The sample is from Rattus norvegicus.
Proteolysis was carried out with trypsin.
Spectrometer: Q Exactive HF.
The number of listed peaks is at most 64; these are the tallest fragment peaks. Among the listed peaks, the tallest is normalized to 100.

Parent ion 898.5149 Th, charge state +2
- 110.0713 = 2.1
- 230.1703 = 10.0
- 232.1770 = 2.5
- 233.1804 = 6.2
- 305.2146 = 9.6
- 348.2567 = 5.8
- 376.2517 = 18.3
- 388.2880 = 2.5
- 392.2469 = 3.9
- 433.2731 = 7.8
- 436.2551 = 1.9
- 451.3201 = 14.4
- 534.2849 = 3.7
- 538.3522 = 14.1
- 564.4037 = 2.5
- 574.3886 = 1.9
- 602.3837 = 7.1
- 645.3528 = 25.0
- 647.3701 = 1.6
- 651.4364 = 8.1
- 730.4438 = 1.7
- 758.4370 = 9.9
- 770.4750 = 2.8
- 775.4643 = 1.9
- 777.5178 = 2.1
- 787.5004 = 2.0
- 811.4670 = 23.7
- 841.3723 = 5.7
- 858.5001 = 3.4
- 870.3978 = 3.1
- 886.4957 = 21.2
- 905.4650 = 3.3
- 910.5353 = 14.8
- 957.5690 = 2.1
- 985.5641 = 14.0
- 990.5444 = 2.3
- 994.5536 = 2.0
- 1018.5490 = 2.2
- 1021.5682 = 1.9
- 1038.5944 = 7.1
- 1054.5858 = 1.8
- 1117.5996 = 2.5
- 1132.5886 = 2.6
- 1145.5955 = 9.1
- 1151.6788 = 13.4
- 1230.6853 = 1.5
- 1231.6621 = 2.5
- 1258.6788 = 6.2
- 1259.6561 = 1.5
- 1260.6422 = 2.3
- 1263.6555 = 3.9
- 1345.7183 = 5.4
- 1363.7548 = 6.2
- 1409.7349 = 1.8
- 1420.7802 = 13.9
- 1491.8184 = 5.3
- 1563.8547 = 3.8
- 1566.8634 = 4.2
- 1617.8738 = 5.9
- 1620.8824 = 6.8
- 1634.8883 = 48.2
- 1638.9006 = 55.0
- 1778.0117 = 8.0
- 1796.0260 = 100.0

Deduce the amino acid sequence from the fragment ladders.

In neutral form, the 2+ precursor at m/z 898.5149 has a mass of 1795.015 Da.

y ions read from the C-terminal end; the starting point is water plus a proton (19.018):
y1 451.3201: +432.3023 = K(+304.21)
y2 538.3522: +87.0321 = S
y3 651.4364: +113.0842 = L/I
y4 811.4670: +160.0306 = C(+57.02)
y5 910.5353: +99.0683 = V
y6 1038.5944: +128.0591 = Q
y7 1151.6788: +113.0844 = L/I
y9 1363.7548: +212.0760 = possibly D + P (order not shown)
y10 1420.7802: +57.0254 = G
Beyond the last y ion, up to the whole peptide (MH+): 375.24 = A with the terminal +304.21

b ions in order from the N-terminus, measured from a proton (1.007):
b1 376.2517: +375.2444 = A with the terminal +304.21
b2 433.2731: +57.0214 = G
b4 645.3528: +212.0797 = possibly D + P (order not shown)
b5 758.4370: +113.0842 = L/I
b6 886.4957: +128.0587 = Q
b7 985.5641: +99.0684 = V
b8 1145.5955: +160.0314 = C(+57.02)
b9 1258.6788: +113.0833 = L/I
b10 1345.7183: +87.0395 = S
Between the last b ion and the whole peptide (MH+ - H2O): 432.29 = K(+304.21)

Putting the steps together: (+304.21)-AG(212.0797 Da)LQVC(+57.02)LSK(+304.21). This is not a full sequence. Each L may be isoleucine.

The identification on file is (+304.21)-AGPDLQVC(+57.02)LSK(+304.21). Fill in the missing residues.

212.0797: PD, 212.080 by calculation
Whole peptide: calculated 1795.016 Da, measured 1795.015.

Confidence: 99%
Fragment annotation: [(305.2146, "whole tag"), (348.2567, "a1"), (376.2517, "b1"), (433.2731, "b2"), (451.3201, "y1"), (538.3522, "y2"), (645.3528, "b4"), (651.4364, "y3"), (730.4438, "a5"), (758.4370, "b5"), (811.4670, "y4"), (858.5001, "a6"), (886.4957, "b6"), (910.5353, "y5"), (957.5690, "a7"), (985.5641, "b7"), (1021.5682, "y6-NH3"), (1038.5944, "y6"), (1117.5996, "a8"), (1145.5955, "b8"), (1151.6788, "y7"), (1230.6853, "a9"), (1258.6788, "b9"), (1345.7183, "b10"), (1363.7548, "y9"), (1420.7802, "y10"), (1796.0260, "parent")]